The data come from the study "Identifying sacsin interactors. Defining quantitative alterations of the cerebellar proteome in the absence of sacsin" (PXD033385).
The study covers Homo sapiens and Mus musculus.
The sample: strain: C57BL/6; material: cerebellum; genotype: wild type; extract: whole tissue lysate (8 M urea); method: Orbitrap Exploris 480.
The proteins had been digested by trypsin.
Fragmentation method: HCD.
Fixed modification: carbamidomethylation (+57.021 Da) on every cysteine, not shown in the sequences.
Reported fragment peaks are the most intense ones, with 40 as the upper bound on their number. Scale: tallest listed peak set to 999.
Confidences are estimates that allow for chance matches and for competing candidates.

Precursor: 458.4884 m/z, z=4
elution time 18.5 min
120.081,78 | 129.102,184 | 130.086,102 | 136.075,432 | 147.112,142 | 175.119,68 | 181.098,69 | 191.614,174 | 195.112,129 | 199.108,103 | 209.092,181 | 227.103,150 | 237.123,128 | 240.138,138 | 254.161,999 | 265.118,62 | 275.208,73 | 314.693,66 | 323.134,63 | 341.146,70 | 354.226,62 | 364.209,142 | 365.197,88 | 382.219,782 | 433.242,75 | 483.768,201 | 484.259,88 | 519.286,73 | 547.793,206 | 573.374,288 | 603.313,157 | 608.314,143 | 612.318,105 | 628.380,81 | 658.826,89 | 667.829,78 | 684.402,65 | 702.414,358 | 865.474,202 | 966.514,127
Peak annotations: y1-H2O (129.102) | y1-NH3 (130.086) | immonium Y (136.075) | y1 (147.112) | b3²⁺ (191.614) | int(PE-CO) (199.108) | int(PE-H2O) (209.092) | int(PE) (227.103) | int(TY-CO) (237.123) | b4²⁺ (240.138) | b2 (254.161) | int(TY) (265.118) | y2 (275.208) | a3 (354.226) | b3-H2O (364.209) | b3-NH3 (365.197) | b3 (382.219) | y7²⁺ (433.242) | y8²⁺ (483.768) | y9²⁺ (519.286) | y10²⁺ (547.793) | y5 (573.374) | y11-H2O²⁺ (603.313) | b5 (608.314) | y11²⁺ (612.318) | y12-H2O²⁺ (667.829) | y6-H2O (684.402) | y6 (702.414) | y7 (865.474) | y8 (966.514)
Possible sequences:
  RPQPEEGATYEGIQKK	99%
Mods: none
Molecular formula: C79H127N23O27
Precursor mass error: -1.5 ppm
Matched intensity: 88%
Backbone bonds with an ion: 12 of 15
From protein: Cytosolic 10-formyltetrahydrofolate dehydrogenase (Aldh1l1, Q8R0Y6)
Protein positions: 191-206
Species: Mus musculus
Neutral mass: 1829.924 Da
Stretches of unproven order: R1-P2, G12-Q14